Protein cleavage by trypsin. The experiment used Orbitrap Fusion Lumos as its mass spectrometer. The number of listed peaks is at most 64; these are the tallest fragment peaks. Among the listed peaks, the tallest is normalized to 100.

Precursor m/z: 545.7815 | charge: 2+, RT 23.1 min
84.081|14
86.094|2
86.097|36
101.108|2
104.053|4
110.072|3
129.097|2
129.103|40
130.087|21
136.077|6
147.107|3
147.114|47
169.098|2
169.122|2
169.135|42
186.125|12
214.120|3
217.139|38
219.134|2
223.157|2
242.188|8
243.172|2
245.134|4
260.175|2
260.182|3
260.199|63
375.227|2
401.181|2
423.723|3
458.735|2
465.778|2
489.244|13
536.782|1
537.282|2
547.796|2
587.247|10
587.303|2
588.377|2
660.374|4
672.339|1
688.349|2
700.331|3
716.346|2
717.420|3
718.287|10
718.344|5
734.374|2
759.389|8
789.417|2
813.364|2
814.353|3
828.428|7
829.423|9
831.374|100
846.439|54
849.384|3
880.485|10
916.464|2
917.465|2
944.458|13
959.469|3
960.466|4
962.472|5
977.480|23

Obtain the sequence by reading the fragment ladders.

Given a precursor m/z of 545.7815 and a charge of 2+, the neutral mass equals 1089.548 Da.

The y series goes from the C-terminus, and its starting value is water plus a proton (19.018):
y1 147.114: +128.096 = K
y2 260.199: +113.085 = L/I
y3 375.227: +115.028 = D
y5 660.374: +285.147 = a gap that could be E + R, or V + W
y6 789.417: +129.043 = E
y7 846.439: +57.022 = G
y8 977.480: +131.041 = M
The last y ion falls 113.08 short of MH+, which corresponds to L/I

b ladder as read from the N-terminus, with a proton (1.007) as the base:
b2 245.134: +244.127 = a gap that could be F + P, or L/I + M
b ion 587.303: +342.169 = a gap that could be R + W
b ion 716.346: +129.043 = E
b ion 831.374: +115.028 = D
b ion 944.458: +113.084 = L/I
From: last b ion; to: whole peptide (MH+ - H2O); difference: 128.09 = K

The complement of y 660.374 lies 156.11 from b 587.303: R

Matched peptide: LMGEREDLK. Calculated mass: 1089.549 Da. These steps cannot tell L from I.

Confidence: 0.99
Fragment matches: 147.114 = y1, 260.199 = y2, 375.227 = y3, 660.374 = y5, 789.417 = y6, 846.439 = y7, 423.723 = y7++, 977.480 = y8, 489.244 = y8++, 245.134 = b2, 587.303 = b5, 716.346 = b6, 831.374 = b7, 944.458 = b8, 129.103 = y1-H2O, 130.087 = y1-NH3, 242.188 = y2-H2O, 243.172 = y2-NH3, 828.428 = y7-H2O, 959.469 = y8-H2O, 813.364 = b7-H2O, 814.353 = b7-NH3, 217.139 = a2, 688.349 = a6, 916.464 = a8, 536.782 = parent-H2O++, 401.181 = internal RED, 84.081 = imm K-NH3, 86.097 = imm L/I, 101.108 = imm K, 104.053 = imm M, 537.282 = parent-H2O++ M+1, 917.465 = a8 M+1